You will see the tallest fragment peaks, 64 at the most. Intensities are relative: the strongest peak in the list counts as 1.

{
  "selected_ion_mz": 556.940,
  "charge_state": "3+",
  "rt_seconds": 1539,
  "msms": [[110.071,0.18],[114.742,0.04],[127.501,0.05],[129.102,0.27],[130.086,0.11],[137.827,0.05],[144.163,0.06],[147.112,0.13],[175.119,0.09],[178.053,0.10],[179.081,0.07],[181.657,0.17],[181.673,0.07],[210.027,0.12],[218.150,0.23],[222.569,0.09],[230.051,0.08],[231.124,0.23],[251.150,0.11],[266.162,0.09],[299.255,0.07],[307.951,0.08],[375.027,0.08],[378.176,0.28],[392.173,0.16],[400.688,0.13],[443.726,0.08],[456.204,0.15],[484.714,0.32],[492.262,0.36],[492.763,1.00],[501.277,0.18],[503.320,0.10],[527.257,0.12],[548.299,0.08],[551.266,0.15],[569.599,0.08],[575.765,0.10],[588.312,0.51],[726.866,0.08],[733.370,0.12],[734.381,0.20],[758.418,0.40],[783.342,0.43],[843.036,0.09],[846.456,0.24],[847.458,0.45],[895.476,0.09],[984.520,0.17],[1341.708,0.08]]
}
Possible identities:
#1 SEDRTGHQGISGPATR | 90%
Formula: C66H109N25O26
Calculated mass: 1667.7976 Da
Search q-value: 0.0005
Species: Mycobacterium tuberculosis
Order taken from the database: S1-E2, D3-H7, G12-T15
Peak assignments: 175.119 (y1), 501.277 (y5), 588.312 (y6), 758.418 (y8), 726.866 (y14^2+), 783.342 (b7), 392.173 (b7^2+), 456.204 (b8^2+), 484.714 (b9^2+), 575.765 (b11-H2O^2+), 551.266 (precursor-NH3^3+), 110.071 (imm. H)

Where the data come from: The biological source of the sample is Mycobacterium tuberculosis H37Rv. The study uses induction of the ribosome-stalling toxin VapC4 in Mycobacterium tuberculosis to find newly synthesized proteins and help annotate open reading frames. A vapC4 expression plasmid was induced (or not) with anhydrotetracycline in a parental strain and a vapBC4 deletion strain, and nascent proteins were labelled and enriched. The proteins had been digested by trypsin. Instrument of acquisition: Orbitrap Eclipse.